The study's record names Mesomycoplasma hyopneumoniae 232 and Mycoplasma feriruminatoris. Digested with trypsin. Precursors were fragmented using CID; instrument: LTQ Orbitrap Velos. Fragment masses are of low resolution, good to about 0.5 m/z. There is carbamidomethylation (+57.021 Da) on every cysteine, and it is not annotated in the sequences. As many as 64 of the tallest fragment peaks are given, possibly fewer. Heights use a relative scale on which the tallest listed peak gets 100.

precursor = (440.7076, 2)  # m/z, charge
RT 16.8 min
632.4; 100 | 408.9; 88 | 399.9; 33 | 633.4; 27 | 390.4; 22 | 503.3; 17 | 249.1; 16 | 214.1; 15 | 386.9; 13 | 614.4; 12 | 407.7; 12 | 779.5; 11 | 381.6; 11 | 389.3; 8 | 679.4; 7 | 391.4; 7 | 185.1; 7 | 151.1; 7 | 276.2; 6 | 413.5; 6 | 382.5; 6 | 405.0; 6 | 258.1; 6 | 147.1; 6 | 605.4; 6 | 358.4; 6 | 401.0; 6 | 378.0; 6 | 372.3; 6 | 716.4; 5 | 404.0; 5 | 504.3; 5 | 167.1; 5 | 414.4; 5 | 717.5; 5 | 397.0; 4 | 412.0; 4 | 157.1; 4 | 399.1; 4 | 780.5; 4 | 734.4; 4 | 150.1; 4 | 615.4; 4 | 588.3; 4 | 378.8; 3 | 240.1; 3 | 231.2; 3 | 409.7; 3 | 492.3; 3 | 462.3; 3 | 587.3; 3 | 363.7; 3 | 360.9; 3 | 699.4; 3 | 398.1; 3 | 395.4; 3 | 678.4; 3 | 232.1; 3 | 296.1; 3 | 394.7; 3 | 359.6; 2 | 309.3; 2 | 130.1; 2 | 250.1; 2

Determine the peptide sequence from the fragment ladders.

The precursor ion (m/z 440.7076, charge 2+) has a neutral mass of 879.401 Da.

y fragments, read from the C-terminus, starting with one water and one proton (19.018):
y1 147.1: +128.1 = K/Q
y2 276.2: +129.1 = E
y3 389.3: +113.1 = L/I
y4 503.3: +114.0 = N
y5 632.4: +129.1 = E
y6 779.5: +147.1 = a gap consistent with F, or M(+15.99)
From: last y ion; to: whole peptide (MH+); difference: 100.9 = T

Stepping through the b ions from the N-terminus, beginning from a proton (1.007):
b2 249.1: +248.1 = maybe F + T, or M(+15.99) + T; order not shown
b4 492.3: +243.2 = maybe D + K/Q, or E + N, or G + W, or R + S; order not shown
b5 605.4: +113.1 = L/I
b6 734.4: +129.0 = E
The whole peptide (MH+ - H2O) lies 128.0 above the last b ion, matching K/Q

Putting the steps together: T(147.1 Da)ENLE(K/Q). This is not a full sequence. L = Leu or Ile.

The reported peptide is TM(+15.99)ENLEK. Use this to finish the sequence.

M(+15.99) weighs 147.035, for the gap of 147.1.
Total: 879.401 Da calculated, 879.401 Da from the precursor.

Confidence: almost certain
Peak annotations: 632.4: y(5); 633.4: y(5) iso1; 390.4: y(6) 2+; 503.3: y(4); 249.1: b(2); 614.4: y(5)-H2O; 779.5: y(6); 389.3: y(3); 276.2: y(2); 147.1: y(1); 605.4: b(5); 716.4: b(6)-H2O; 504.3: y(4) iso1; 780.5: y(6) iso1; 734.4: b(6); 588.3: b(5)-NH3; 231.2: b(2)-H2O; 492.3: b(4); 587.3: b(5)-H2O